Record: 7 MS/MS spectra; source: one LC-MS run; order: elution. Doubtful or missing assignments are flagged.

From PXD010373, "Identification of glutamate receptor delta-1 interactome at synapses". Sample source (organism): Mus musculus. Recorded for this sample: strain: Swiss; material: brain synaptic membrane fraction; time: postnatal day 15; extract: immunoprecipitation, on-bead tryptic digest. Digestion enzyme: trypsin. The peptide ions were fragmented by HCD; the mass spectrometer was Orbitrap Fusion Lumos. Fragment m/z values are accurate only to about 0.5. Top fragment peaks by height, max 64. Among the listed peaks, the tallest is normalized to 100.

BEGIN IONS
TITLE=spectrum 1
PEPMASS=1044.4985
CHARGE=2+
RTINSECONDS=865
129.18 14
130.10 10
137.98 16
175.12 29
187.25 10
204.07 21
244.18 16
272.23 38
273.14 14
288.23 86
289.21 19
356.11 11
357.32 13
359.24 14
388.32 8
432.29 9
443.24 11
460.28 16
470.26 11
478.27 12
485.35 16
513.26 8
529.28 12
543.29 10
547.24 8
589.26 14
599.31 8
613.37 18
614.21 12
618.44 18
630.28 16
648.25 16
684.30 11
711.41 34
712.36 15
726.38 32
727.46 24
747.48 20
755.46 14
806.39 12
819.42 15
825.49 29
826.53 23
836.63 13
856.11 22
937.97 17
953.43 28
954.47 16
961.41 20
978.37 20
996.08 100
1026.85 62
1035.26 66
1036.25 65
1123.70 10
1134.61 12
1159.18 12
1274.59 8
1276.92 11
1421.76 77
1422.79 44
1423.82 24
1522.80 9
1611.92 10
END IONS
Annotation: 288.23: y2, 460.28: y4, 589.26: y5, 726.38: y6, 825.49: y7, 953.43: y8, 1421.76: y12, 711.41: y12++, 1522.80: y13, 856.11: y15++, 478.27: b5, 1134.61: b11, 443.24: y4-NH3, 244.18: b3-H2O, 359.24: b4-H2O, 547.24: b6-H2O, 648.25: b7-H2O, 175.12: b2 or y1, 1035.26: p-H2O++, 954.47: y8 isotope, 1422.79: y12 isotope
Best candidate: SSSDTSTPEELKVHEGDLR via the M+1 peak
How sure: 0.99
Explained intensity: 42%; Observed mass: 2086.982 Da (M+1 peak)

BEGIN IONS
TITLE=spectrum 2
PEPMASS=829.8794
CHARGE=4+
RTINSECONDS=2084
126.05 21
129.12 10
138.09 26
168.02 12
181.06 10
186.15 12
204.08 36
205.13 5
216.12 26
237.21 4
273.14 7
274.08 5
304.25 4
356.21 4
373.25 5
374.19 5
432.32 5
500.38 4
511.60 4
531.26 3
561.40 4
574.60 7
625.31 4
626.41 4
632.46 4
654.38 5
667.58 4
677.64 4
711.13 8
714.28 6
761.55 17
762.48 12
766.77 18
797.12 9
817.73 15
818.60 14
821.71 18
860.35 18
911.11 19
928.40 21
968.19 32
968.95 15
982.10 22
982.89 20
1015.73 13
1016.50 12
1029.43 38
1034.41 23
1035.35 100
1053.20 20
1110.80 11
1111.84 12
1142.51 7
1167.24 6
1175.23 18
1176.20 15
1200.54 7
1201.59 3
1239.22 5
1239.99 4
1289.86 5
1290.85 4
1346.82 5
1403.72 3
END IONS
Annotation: 432.32: y4, 561.40: y5, 574.60: y10++, 667.58: y12++, 817.73: y15++, 911.11: y17++, 968.19: y18++, 1053.20: y20++, 1110.80: y21++, 1175.23: y22++, 1239.22: y23++, 1289.86: y24++, 860.35: y24+++, 982.10: y27+++, 216.12: b2, 273.14: b3, 1403.72: y13-NH3, 356.21: b4-H2O, 761.55: y7 or y14++, 1015.73: y28+++ or y19-H2O++
Best candidate: SQGTYSDTKEN[+0.9840]GINGELTSADRETAEEVSAR
How sure: 0.60
Not ruled out: SQGTYSDTKENGIN[+0.9840]GELTSADRETAEEVSAR - 0.30
Species: Mus musculus; Observed mass: 3315.488 Da

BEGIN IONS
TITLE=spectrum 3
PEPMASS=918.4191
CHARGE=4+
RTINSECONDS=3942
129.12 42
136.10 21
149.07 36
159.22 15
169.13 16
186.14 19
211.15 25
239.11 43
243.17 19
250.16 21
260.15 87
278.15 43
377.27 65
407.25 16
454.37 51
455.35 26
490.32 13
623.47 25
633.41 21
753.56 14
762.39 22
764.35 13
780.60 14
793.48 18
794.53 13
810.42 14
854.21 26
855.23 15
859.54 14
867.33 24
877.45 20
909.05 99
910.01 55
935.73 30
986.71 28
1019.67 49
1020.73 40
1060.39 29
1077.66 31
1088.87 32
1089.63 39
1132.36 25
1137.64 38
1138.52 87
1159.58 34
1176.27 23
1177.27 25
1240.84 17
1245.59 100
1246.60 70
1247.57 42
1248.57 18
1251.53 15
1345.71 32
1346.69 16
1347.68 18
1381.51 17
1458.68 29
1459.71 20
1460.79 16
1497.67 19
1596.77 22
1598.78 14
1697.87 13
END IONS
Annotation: 633.41: y7, 762.39: y8, 877.45: y9, 1077.66: y11, 1245.59: y13, 780.60: y16++, 854.21: y17++, 935.73: y18++, 1019.67: y20++, 1176.27: y23++, 1088.87: y30+++, 1137.64: y31+++, 260.15: b2, 407.25: b3, 243.17: b2-NH3, 623.47: y13++ or b5-H2O, 136.10: imm. Y, 1246.60: y13 isotope
Best candidate: MQFSFEEYEKAQNPAYFEGKPASLDEGAMAGAR via the M+1 peak
How sure: 0.40
Not ruled out: MQFSFEEYEKAQN[+0.9840]PAYFEGKPASLDEGAMAGAR - 0.25; MQFSFEEYEKAQ[+0.9840]NPAYFEGKPASLDEGAMAGAR - 0.15
Species: Mus musculus; Observed mass: 3669.647 Da (M+1 peak)

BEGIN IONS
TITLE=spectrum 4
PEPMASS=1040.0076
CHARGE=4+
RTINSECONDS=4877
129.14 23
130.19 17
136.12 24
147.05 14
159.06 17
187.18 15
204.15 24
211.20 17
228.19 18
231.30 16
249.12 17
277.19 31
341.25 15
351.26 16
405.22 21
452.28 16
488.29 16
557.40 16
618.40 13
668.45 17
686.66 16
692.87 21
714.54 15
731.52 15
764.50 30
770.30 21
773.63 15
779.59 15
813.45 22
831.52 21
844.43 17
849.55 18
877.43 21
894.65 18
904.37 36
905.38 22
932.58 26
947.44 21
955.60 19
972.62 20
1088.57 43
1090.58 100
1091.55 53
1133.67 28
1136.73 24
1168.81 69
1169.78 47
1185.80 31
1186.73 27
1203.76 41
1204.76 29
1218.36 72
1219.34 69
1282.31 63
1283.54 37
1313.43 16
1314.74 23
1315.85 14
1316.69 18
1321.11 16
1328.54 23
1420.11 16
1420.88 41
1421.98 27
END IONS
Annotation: 147.05: y1, 204.15: y2, 351.26: y3, 452.28: y4, 668.45: y6, 831.52: y7, 932.58: y8, 1090.58: y10, 1203.76: y11, 1316.69: y12, 405.22: b8++, 894.65: b16++, 692.87: b19+++, 1168.81: b21++, 779.59: b21+++, 1218.36: b22++, 1282.31: b23++, 904.37: b24+++, 1420.11: b25++, 129.14: y1-H2O, 187.18: y2-NH3, 813.45: y7-H2O, 947.44: b25+++ or b10-NH3, 972.62: b18-H2O++ or y25+++, 136.12: imm. Y, 1091.55: y10 isotope, 1204.76: y11 isotope
Best candidate: KGHITGLTGVM[+15.9949]EFREDSSNPYVQFEILGTTYSETFGK via the M+2 peak
How sure: 0.95
Explained intensity: 49%; Species: Mus musculus; Observed mass: 4156.001 Da (M+2 peak)

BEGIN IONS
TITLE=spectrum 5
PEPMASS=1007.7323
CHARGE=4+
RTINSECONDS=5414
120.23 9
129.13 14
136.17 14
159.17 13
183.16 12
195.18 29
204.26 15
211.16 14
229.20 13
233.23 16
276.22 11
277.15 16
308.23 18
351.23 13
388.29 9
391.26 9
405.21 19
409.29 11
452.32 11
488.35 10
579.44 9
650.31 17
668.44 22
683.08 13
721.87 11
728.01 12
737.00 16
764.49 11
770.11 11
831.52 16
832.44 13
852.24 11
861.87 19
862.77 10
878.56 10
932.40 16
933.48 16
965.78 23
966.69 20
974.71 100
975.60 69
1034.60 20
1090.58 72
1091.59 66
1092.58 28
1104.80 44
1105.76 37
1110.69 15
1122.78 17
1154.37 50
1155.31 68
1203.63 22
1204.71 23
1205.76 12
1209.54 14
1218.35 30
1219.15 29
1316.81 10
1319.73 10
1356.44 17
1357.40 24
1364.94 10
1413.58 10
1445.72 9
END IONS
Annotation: 204.26: y2, 351.23: y3, 452.32: y4, 668.44: y6, 831.52: y7, 932.40: y8, 1090.58: y10, 1203.63: y11, 1316.81: y12, 1445.72: y13, 195.18: b2, 308.23: b3, 409.29: b4, 579.44: b6, 974.71: b18++, 1104.80: b20++, 737.00: b20+++, 1154.37: b21++, 1218.35: b22++, 1356.44: b24++, 129.13: y1-H2O, 391.26: b4-H2O, 650.31: b18+++ or y6-H2O, 120.23: imm. F, 136.17: imm. Y
Best candidate: GHITGLTGVM[+15.9949]EFREDSSNPYVQFEILGTTYSETFGK via the M+1 peak
How sure: 0.80
Not ruled out: GHITGLTGVM[+15.9949]EFREDSSN[+0.9840]PYVQFEILGTTYSETFGK - 0.15
Species: Mus musculus; Observed mass: 4026.900 Da (M+1 peak)

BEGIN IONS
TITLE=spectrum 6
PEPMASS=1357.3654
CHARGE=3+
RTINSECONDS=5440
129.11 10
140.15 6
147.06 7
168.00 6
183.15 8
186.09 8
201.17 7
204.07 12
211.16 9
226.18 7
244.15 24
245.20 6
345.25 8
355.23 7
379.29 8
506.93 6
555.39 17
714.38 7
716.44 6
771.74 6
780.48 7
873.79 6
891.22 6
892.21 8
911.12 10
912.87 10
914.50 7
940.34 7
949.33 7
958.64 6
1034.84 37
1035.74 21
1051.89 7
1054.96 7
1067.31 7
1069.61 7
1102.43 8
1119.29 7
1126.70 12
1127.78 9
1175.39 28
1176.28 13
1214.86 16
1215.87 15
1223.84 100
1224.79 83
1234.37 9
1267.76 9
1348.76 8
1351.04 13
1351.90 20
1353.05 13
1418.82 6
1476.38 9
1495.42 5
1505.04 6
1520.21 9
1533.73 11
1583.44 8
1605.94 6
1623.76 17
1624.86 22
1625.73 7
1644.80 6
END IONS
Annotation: 147.06: y1, 244.15: y2, 345.25: y3, 555.39: y5, 1267.76: y13, 1533.73: y15, 1034.84: y20++, 1126.70: y22++, 1175.39: y23++, 1223.84: y24++, 1624.86: y31++, 186.09: b4++, 949.33: b9, 1623.76: b15, 129.11: y1-H2O, 226.18: y2-H2O, 1214.86: y24-H2O++, 716.44: b7-H2O, 1102.43: b11-NH3, 1351.04: p-H2O+++
Best candidate: VAAETDFSKGLDFEIPPPSPPLNLHELSGPAEGTPLTPK via the M+1 peak
How sure: 0.90
Explained intensity: 45%; Species: Mus musculus; Observed mass: 4069.074 Da (M+1 peak)

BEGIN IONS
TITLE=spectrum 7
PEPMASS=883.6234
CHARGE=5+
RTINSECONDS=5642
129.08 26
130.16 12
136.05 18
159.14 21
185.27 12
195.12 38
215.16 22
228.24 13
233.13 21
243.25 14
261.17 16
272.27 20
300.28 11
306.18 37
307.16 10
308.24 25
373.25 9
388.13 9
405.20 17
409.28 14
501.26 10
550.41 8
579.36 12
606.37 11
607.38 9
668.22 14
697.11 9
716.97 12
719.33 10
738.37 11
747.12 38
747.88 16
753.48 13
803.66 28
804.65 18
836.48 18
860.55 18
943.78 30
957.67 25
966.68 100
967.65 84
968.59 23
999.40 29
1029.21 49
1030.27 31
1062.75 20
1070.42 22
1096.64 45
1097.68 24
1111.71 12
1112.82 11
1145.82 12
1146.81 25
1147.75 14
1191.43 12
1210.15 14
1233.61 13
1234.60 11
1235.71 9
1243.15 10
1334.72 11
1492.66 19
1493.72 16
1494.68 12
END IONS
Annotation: 306.18: y2, 606.37: y5, 753.48: y6, 1070.42: y9, 1233.61: y10, 1334.72: y11, 1492.66: y13, 747.12: y13++, 803.66: y14++, 1111.71: y19++, 195.12: b2, 308.24: b3, 409.28: b4, 579.36: b6, 836.48: b9, 966.68: b18++, 1210.15: b22++, 719.33: b8-H2O, 1096.64: b20++ or b11, 136.05: imm. Y, 1234.60: y10 isotope, 1493.72: y13 isotope
Best candidate: GHITGLTGVMEFREDSSNPYVQFEILGTTYSETFGKDMR via the M+1 peak
How sure: 0.98
Explained intensity: 40%; Species: Mus musculus; Observed mass: 4413.081 Da (M+1 peak)